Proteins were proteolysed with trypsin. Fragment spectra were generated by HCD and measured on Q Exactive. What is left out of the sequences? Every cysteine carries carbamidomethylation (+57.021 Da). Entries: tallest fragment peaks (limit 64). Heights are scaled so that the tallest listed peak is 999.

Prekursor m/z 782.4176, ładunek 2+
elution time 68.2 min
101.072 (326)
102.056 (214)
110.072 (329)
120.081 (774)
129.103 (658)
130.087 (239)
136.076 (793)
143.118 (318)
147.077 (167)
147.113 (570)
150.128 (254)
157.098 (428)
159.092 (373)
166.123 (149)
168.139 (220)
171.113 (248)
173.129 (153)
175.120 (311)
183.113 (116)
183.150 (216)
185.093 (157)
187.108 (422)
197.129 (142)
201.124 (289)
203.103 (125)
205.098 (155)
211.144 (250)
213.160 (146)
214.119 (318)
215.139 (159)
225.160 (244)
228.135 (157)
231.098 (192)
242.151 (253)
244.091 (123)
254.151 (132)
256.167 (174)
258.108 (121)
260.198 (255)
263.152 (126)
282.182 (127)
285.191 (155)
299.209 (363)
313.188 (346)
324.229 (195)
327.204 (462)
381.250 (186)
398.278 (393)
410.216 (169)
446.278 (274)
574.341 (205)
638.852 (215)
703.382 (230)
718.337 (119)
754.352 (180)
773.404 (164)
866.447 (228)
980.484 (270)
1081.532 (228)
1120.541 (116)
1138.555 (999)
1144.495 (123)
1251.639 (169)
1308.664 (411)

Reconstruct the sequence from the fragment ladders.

The neutral mass calculated from the precursor m/z 782.4176 and charge 2+ is 1562.821 Da.

The y ladder begins at 19.018 (water plus a proton) and is read from the C-terminus:
y1 147.113: +128.095 = K
y2 260.198: +113.085 = L/I
y3 446.278: +186.080 = W
y4 574.341: +128.063 = Q
y5 703.382: +129.041 = E
y6 866.447: +163.065 = Y
y7 980.484: +114.037 = N
y8 1081.532: +101.048 = T
y9 1138.555: +57.023 = G
y10 1251.639: +113.084 = L/I
y11 1308.664: +57.025 = G
Step from the last y ion to MH+: 255.16 = a gap consistent with R + V

For the b series, read from the N-terminus and start from a proton (1.007):
b? 157.098: +156.091 = a gap consistent with R, or G + V
b? 256.167: +99.069 = V
b? 313.188: +57.021 = G

Combined: {156.091}VGLGTNYEQWLK. These steps give only the mass of each gap. L = Leu or Ile.

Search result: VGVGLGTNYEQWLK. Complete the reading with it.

Gap 156.091 -> VG (156.090)
Total: 1562.809 Da calculated, 1562.821 Da from the precursor.

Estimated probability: 0.99
Peak identities: y1 = 147.113; y2 = 260.198; y3 = 446.278; y4 = 574.341; y5 = 703.382; y6 = 866.447; y7 = 980.484; y8 = 1081.532; y9 = 1138.555; y10 = 1251.639; y11 = 1308.664; b2 = 157.098; b3 = 256.167; b4 = 313.188; y1-NH3 = 130.087; y9-H2O = 1120.541; a2 = 129.103; a4 = 285.191; prec-H2O 2+ = 773.404; internal GL-CO = 143.118; internal GL = 171.113; internal GVG = 214.119; internal GLG = 228.135; internal EQ = 258.108; internal GVGL = 327.204; imm Q = 101.072; imm E = 102.056; imm Y = 136.076; imm W = 159.092